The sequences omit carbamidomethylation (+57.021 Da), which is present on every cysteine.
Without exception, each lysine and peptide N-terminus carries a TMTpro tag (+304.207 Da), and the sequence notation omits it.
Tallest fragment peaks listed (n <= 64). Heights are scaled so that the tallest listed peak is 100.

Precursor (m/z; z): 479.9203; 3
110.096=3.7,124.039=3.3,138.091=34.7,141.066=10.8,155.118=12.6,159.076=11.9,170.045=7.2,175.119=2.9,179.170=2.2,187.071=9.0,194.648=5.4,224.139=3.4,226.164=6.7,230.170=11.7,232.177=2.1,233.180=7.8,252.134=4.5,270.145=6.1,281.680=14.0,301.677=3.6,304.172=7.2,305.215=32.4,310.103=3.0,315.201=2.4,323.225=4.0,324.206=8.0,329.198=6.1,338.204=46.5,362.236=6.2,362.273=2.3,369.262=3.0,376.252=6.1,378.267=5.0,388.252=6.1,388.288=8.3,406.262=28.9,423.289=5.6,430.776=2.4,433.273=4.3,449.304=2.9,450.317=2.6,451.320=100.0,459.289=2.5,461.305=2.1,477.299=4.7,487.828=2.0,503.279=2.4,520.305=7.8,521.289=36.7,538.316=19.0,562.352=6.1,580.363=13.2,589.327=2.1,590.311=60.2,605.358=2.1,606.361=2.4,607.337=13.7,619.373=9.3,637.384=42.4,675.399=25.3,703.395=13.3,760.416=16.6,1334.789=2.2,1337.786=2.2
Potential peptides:
- TDS(+79.97)IGEK (prob. 0.99)
PTMs: phosphorylation on S3
Elemental formula: C46[13C]14H103N10[15N]4O23P
Calculated mass: 1436.7409 Da
Matched intensity: 55%
Backbone bonds with an ion: 5 of 6
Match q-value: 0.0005
Precursor neutral mass: 1436.739 Da
Labelled peaks: y1 at 451.320 | y1++ at 226.164 | y2 at 580.363 | y3 at 637.384 | b1 at 406.262 | b2 at 521.289 | y2-H2O at 562.352 | y2-H2O++ at 281.680 | y3-H2O at 619.373 | b2-H2O at 503.279 | b3-H3PO4 at 590.311 | b4-H3PO4 at 703.395 | b5-H3PO4 at 760.416 | a1 at 378.267 | int. GE-CO at 159.076 | int. GE at 187.071 | cleaved tag at 305.215

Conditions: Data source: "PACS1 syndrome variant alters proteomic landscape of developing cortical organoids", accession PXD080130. The sample was taken from Homo sapiens. The sample: material: cortical organoids. Proteins were digested with trypsin. Acquisition details: instrument Orbitrap Fusion Lumos, fragmentation HCD.